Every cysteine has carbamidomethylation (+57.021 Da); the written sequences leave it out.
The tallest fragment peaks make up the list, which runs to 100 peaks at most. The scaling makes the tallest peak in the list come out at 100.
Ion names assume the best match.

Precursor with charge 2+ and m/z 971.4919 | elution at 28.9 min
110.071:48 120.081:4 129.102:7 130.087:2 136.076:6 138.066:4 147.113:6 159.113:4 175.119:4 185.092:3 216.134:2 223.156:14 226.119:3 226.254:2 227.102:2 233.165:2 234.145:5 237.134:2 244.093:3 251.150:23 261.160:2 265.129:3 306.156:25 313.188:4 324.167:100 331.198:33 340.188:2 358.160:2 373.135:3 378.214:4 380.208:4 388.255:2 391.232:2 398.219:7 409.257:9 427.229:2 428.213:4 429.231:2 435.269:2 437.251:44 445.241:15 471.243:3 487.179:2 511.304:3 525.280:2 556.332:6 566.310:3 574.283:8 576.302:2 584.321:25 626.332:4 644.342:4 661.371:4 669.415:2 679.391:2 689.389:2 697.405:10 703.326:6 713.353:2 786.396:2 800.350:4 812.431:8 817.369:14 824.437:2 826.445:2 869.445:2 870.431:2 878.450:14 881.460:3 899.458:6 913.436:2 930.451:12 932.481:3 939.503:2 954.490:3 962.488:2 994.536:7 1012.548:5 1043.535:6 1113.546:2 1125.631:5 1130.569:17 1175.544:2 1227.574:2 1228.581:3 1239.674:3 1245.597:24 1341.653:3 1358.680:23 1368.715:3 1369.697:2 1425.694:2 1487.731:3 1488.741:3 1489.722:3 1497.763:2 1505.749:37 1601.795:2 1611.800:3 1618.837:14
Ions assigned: {"y1": 147.113, "y2": 234.145, "y3": 331.198, "y4": 445.241, "y5": 574.283, "y6": 703.326, "y7": 817.369, "y8": 930.451, "y9": 1043.535, "y10": 1130.569, "y11": 1245.597, "y12": 1358.680, "y13": 1505.749, "y14": 1618.837, "y15^2": 878.450, "b3": 324.167, "b4": 437.251, "b5": 584.321, "b6": 697.405, "b7": 812.431, "b8": 899.458, "b9": 1012.548, "b10": 1125.631, "b11": 1239.674, "b12": 1368.715, "b13": 1497.763, "b14": 1611.800, "y1-18": 129.102, "y1-17": 130.087, "y2-18": 216.134, "y3-18": 313.188, "y4-18": 427.229, "y4-17": 428.213, "y7-17": 800.350, "y10-17": 1113.546, "y11-17": 1228.581, "y12-17": 1341.653, "y13-18": 1487.731, "y14-17": 1601.795, "y15-18^2": 869.445, "b3-18": 306.156, "b5-18": 566.310, "b6-18": 679.391, "b8-18": 881.460, "b9-18": 994.536, "a2": 159.113, "a4": 409.257, "p-18^2": 962.488, "internal PS": 185.092, "internal HL-28": 223.156, "internal LF-28": 233.165, "internal VH": 237.134, "internal NE": 244.093, "internal HL": 251.150, "internal LF": 261.160, "internal NEE": 373.135, "internal HLF": 398.219, "internal IDSL": 429.231, "internal NEEN": 487.179, "internal HLFI": 511.304, "imm(H)": 110.071, "imm(F)": 120.081, "y13-18+i": 1488.741}
Rank 1: SVHLFIDSLLNEENPSK 0.90
Modifications: none
Calculated mass: 1940.9844 Da
Precursor neutral mass: 1940.969 Da

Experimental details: The protease used was trypsin. Instrument | Orbitrap Exploris 480.